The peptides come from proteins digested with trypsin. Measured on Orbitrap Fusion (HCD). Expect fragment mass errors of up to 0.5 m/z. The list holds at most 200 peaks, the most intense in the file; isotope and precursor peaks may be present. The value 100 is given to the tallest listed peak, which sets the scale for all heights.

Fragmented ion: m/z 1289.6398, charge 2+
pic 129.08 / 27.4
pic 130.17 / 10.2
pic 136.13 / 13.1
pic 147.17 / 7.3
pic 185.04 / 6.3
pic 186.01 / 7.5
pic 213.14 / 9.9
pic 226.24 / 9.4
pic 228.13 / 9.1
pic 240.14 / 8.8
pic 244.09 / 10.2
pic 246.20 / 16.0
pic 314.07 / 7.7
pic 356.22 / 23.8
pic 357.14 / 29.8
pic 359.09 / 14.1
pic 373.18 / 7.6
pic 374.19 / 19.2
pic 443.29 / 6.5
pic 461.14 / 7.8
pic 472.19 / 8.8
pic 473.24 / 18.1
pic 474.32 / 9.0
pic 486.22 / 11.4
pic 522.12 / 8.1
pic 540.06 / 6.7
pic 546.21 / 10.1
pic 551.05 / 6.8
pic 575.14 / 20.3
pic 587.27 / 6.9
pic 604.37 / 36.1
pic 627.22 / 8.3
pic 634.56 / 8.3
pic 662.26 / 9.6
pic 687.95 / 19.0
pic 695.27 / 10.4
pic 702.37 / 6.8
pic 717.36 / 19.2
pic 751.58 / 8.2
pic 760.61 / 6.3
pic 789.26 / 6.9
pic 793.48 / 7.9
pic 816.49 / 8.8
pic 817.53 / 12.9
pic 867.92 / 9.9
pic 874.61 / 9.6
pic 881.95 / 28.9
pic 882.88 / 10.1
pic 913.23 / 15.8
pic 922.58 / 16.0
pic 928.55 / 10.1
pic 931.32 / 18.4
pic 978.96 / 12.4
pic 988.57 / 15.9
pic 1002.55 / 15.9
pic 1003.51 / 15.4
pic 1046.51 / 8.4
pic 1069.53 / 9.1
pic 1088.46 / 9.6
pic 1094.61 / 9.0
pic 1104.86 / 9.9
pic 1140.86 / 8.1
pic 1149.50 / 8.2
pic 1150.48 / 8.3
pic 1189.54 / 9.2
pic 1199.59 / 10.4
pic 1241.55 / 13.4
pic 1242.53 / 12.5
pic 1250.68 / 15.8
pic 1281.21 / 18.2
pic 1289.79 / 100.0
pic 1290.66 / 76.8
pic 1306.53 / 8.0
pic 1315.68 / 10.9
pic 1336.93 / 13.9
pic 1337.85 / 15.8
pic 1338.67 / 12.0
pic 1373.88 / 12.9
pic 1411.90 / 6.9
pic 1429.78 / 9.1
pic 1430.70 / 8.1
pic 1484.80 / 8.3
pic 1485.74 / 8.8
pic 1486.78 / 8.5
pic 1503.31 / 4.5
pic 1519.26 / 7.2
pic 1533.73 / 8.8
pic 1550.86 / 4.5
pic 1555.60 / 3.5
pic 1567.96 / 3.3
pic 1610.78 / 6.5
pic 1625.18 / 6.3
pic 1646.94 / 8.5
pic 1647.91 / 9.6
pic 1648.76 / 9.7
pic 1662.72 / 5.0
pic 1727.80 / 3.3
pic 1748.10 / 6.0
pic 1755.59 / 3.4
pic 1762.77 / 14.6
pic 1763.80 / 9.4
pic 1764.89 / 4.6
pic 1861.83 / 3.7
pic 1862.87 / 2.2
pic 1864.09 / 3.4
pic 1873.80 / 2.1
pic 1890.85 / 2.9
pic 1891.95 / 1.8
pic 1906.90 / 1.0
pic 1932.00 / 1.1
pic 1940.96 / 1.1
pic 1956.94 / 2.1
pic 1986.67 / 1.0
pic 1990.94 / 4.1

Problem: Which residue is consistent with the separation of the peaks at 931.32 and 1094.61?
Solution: The separation is 163.29, consistent with tyrosine (Y) at residue mass 163.06.

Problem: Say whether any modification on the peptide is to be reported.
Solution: None to report.

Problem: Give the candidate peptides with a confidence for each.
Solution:
* TTEQDLKDYFSTFGEVIMVQVK 99%

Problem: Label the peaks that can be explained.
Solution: y(1)-H2O at 129.08 | immonium Y at 136.13 | y(1) at 147.17 | b(2)-H2O at 185.04 | y(2)-H2O at 228.13 | y(2) at 246.20 | b(3)-H2O at 314.07 | y(3)-H2O at 356.22 | y(3) at 374.19 | b(4)-NH3 at 443.29 | y(4) at 473.24 | b(5) at 575.14 | y(5)-NH3 at 587.27 | y(5) at 604.37 | y(6) at 717.36 | y(7) or b(7) at 816.49 | b(14)^2 at 817.53 | y(15)^2 or b(15)^2 at 881.95 | y(8)-NH3 at 928.55 | b(8) at 931.32 | y(9) at 1002.55 | b(9) at 1094.61 | y(10) at 1149.50 | b(10) at 1241.55 | b(10) 13C at 1242.53 | y(11) at 1250.68 | y(12) at 1337.85 | y(12) 13C at 1338.67 | b(12) at 1429.78 | b(12) 13C at 1430.70 | y(13) at 1484.80 | y(13) 13C at 1485.74 | y(14) at 1647.91 | y(14) 13C at 1648.76 | b(15) or y(15) at 1762.77 | b(16) at 1861.83 | b(16) 13C at 1862.87 | y(16)-NH3 at 1873.80 | y(16) at 1890.85 | y(16) 13C at 1891.95 | b(17)-H2O at 1956.94

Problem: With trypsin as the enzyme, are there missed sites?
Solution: 1, after K7.

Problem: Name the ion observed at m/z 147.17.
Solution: That's y(1) at m/z 147.17, in other words the last residue (K), charge 1+.

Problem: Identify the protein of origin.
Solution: TAR DNA-binding protein 43 (tardbp.L, A0A8J0T838), residues 163 to 184; number of other genes with the same peptide: 4.

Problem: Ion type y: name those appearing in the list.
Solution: y1, y2, y3, y4, y5, y6, y9, y10, y11, y12, y13, y14 and y16.